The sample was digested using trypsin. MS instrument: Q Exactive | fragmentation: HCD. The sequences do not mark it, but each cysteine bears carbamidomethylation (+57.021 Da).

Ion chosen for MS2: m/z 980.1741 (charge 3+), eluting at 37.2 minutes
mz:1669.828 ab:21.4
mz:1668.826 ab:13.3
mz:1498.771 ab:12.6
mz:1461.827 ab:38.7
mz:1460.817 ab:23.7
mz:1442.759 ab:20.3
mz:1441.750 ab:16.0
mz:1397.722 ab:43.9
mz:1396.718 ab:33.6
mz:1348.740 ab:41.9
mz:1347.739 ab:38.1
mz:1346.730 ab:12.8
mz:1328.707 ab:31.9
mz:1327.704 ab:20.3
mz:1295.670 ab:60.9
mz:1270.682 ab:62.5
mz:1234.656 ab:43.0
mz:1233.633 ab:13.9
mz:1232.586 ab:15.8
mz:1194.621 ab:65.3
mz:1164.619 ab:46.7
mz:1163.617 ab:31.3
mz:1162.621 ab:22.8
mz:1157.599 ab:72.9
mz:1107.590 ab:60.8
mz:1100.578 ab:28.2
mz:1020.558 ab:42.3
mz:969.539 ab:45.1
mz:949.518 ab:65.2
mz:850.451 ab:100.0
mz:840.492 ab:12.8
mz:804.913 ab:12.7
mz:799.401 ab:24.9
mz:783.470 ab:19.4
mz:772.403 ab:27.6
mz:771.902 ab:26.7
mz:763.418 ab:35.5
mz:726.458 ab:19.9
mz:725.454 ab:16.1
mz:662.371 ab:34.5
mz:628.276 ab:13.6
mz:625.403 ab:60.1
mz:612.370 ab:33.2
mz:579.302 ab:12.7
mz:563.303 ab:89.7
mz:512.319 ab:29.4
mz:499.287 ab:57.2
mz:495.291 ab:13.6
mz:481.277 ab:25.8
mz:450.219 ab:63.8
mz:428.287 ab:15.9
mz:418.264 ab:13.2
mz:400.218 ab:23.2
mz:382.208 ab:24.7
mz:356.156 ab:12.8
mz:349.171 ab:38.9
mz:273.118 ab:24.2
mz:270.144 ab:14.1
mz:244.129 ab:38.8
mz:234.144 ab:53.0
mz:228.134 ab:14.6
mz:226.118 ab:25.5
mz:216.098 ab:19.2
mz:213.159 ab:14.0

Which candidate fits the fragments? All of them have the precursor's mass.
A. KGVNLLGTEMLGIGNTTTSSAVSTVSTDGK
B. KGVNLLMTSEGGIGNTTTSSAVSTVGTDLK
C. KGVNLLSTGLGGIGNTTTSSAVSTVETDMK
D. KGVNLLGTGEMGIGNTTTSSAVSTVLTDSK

D, i.e. KGVNLLGTGEMGIGNTTTSSAVSTVLTDSK.

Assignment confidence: 0.99
Peak assignments: int VL at 213.159, int NT at 216.098, int NL at 228.134, y2 at 234.144, int GNT at 273.118, y3 at 349.171, y4 at 450.219, b5-17 at 495.291, b5 at 512.319, y5 at 563.303, b12^2 at 579.302, b6 at 625.403, y6 at 662.371, y7 at 763.418, b16^2 at 771.902, b16^2 13C at 772.403, b8 at 783.470, b9 at 840.492, y8 at 850.451, y9 at 949.518, b10 at 969.539, y10 at 1020.558, b11 at 1100.578, y11 at 1107.590, b12 at 1157.599, y12 at 1194.621, b13 at 1270.682, y13 at 1295.670, b14 at 1327.704, b14 13C at 1328.707, y14 at 1396.718, y14 13C at 1397.722, b15 at 1441.750, b15 13C at 1442.759, y17 at 1668.826, y17 13C at 1669.828